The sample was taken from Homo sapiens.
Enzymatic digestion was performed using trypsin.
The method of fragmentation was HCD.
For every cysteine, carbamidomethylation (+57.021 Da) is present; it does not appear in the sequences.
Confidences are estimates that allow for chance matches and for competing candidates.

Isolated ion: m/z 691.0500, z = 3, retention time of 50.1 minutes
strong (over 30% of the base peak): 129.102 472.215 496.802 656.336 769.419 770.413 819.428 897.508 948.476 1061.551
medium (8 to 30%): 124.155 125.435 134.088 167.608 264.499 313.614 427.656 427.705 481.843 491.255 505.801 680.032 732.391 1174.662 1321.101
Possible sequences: {"ERADAIIKLIESQIQTSR": 0.99}
Mods: none
Chemical formula: C88H155N27O30
Explained intensity: 69%
Cleavages seen: 9 of 17
From protein: Transketolase-like protein 1 (TKTL1, P51854)
Protein positions: 239-256
Observed mass: 2070.128 Da
Peaks accounted for: 472.215 [b4], 491.255 [y4], 496.802 [b9-18(2+)], 505.801 [b9(2+)], 656.336 [b6], 732.391 [y6], 769.419 [b7], 819.428 [y7], 897.508 [b8], 948.476 [y8], 1061.551 [y9], 1174.662 [y10]